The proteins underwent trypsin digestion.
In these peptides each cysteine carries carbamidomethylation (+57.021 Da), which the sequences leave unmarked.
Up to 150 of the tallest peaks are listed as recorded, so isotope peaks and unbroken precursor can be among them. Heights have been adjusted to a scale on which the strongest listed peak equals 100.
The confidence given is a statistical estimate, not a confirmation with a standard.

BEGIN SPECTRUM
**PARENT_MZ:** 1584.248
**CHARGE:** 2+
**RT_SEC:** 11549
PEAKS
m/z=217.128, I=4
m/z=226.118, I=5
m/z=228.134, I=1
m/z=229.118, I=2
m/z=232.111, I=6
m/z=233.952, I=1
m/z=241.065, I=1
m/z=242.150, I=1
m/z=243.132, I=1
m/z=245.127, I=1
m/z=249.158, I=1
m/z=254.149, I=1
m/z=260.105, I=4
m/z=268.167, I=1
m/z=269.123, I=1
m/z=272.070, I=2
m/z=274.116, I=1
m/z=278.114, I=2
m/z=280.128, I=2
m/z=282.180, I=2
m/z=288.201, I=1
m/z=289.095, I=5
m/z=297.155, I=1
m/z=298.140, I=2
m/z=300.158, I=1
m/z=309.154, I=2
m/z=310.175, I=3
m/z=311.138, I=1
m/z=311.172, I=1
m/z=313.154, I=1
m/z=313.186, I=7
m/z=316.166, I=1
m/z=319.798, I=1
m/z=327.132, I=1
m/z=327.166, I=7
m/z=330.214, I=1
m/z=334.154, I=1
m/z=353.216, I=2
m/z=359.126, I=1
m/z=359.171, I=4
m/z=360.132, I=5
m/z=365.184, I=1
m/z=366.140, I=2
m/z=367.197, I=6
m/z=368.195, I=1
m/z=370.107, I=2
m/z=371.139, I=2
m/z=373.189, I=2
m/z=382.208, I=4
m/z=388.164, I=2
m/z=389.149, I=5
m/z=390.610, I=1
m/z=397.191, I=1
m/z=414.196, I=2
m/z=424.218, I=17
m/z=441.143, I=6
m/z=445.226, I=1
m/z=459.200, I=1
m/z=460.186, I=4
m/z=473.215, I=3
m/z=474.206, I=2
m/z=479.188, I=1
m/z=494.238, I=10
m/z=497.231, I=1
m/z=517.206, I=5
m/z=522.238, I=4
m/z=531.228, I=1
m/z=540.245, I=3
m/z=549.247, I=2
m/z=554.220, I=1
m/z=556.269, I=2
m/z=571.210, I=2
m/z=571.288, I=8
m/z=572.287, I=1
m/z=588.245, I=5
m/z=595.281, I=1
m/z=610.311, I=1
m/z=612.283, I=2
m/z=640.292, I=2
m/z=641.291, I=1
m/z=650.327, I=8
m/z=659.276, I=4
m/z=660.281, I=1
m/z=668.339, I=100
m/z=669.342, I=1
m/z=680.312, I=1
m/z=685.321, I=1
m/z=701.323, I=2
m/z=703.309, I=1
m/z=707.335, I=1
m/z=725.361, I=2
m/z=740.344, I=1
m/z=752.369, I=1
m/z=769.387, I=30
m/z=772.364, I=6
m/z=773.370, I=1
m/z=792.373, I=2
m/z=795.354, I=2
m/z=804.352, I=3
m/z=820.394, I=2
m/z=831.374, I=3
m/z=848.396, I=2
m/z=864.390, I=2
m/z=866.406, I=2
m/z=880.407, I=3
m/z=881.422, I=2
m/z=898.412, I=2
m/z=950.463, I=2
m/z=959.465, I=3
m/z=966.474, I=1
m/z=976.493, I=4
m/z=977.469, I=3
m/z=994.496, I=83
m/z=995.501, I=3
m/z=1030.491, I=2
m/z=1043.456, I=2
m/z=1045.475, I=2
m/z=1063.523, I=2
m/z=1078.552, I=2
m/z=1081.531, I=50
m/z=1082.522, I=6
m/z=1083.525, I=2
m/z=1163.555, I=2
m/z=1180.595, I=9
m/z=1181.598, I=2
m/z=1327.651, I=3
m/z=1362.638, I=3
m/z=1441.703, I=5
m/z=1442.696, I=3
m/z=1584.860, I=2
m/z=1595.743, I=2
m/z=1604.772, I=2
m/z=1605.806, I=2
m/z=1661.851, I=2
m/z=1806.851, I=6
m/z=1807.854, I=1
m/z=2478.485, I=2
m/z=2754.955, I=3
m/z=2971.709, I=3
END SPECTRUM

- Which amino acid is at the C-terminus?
  Lysine (K).

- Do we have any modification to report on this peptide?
  Negative.

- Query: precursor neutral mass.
  (m/z − 1.00728) × 2 = 3166.481 Da.

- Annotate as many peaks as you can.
  y(2) +YK at 310.175 | y(3) +G at 367.197 | y(4) +G at 424.218 | y(5) +F at 571.288 | y(6) +P at 668.339 | y(7) +T at 769.387 | y(9) +PQ at 994.496 | y(10) +S at 1081.531 | y(11) +V at 1180.595 | y(12) +F at 1327.651 | y(13) +N at 1441.703 | y(14) +Y at 1604.772 | b(3) +IAQ at 313.186 | b(4) +C at 473.215 | b(6) +VE at 701.323 | b(7) +A at 772.364 | b(12) at 1362.638 | y(9)-H2O at 976.493 | y(9)-NH3 at 977.469 | y(10)-H2O at 1063.523 | b(9)-H2O at 898.412 | b(10)-H2O at 1045.475 | internal-PQ at 226.118 | internal-IN at 228.134 | internal-VE at 229.118 | internal-CV-CO at 232.111 | internal-PF at 245.127 | internal-CV at 260.105 | internal-YN at 278.114 | internal-QC at 289.095 | internal-PQT-H2O at 309.154 | internal-PQT at 327.166 | internal-FW at 334.154 | internal-PFGG at 359.171 | internal-AQC at 360.132 | internal-CVE-H2O at 371.139 | internal-QCV at 388.164 | internal-CVE at 389.149 | internal-SPQT at 414.196 | internal-AQCV at 459.200 | internal-CVEA at 460.186 | internal-NSYN at 479.188 | internal-QCVE at 517.206 | y(5) 13C at 572.287 | y(6) 13C at 669.342 | b(7) 13C at 773.370 | y(9) 13C at 995.501 | y(11) 13C at 1181.598 | y(13) 13C at 1442.696

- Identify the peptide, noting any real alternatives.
  #1 IAQCVEAGSFWINSYNFVSPQTPFGGYK, 99%

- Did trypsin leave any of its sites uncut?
  None present.

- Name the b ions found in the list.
  b3, b4, b6, b7 and b12.

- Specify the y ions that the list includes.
  y2, y3, y4, y5, y6, y7, y9, y10, y11, y12, y13 and y14.